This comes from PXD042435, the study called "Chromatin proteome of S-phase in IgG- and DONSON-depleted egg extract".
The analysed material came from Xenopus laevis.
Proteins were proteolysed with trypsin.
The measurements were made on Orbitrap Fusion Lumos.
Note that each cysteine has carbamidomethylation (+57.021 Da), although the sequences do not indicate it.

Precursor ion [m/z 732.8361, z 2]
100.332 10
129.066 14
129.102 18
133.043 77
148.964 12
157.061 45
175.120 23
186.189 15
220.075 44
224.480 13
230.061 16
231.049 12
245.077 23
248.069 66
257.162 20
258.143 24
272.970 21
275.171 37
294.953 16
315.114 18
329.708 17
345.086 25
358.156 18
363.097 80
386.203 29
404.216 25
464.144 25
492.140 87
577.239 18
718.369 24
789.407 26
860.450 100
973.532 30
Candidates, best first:
1) CSDEIAANSLEQK: 99%
Modifications: only the fixed ones
Error: +1.0 ppm
Matched intensity: 75%
Cleavages seen: 8 of 12
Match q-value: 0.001
Source protein: Centromere protein S (cenps, Q6NRI8)
Location: 95-107
Observed mass: 1463.658 Da
Assigned peaks:
- y_1-H2O, 129.102
- a_1, 133.043
- a_2, 220.075
- b_2-H2O, 230.061
- internal DE, 245.077
- b_2, 248.069
- y_2-H2O, 257.162
- y_2-NH3, 258.143
- y_2, 275.171
- b_3-H2O, 345.086
- b_3, 363.097
- y_3-H2O, 386.203
- y_3, 404.216
- a_4, 464.144
- b_4, 492.140
- y_6, 718.369
- y_7, 789.407
- y_8, 860.450
- y_9, 973.532